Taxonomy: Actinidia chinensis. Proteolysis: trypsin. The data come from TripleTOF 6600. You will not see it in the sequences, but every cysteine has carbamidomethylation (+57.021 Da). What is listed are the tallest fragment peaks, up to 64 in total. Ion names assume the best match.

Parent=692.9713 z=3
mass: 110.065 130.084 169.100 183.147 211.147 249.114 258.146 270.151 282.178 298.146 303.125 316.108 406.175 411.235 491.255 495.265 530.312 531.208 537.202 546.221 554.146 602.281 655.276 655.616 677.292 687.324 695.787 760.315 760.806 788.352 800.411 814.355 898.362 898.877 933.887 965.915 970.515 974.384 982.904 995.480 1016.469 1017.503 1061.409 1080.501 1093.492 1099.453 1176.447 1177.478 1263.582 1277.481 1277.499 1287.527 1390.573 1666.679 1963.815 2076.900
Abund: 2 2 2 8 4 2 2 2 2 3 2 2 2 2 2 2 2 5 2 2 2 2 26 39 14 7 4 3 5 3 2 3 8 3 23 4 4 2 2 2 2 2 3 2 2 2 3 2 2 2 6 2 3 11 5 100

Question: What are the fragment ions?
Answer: 677.292 [y6]; 814.355 [y7 +H]; 974.384 [y8 +C]; 1061.409 [y9 +S]; 531.208 [y9(2+)]; 1176.447 [y10 +D]; 1277.481 [y11 +T]; 1390.573 [y12 +I]; 695.787 [y12(2+)]; 760.315 [y13(2+) +E]; 1666.679 [y14 +F]; 898.362 [y15(2+) +E]; 933.887 [y16(2+) +A]; 1963.815 [y17 +P]; 655.276 [y17(3+)]; 211.147 [b2 +LP]; 282.178 [b3 +A]; 687.324 [b6 +EFE]; 800.411 [b7 +I]; 965.915 [b17(2+)]; 130.084 [y1-NH3]; 258.146 [y2-H2O]; 183.147 [a2]; 2076.900 [precursor]; 655.616 [y17(3+) isotope]

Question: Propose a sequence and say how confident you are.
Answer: LPAEFEITDSCHPCGSEK - firm, 99%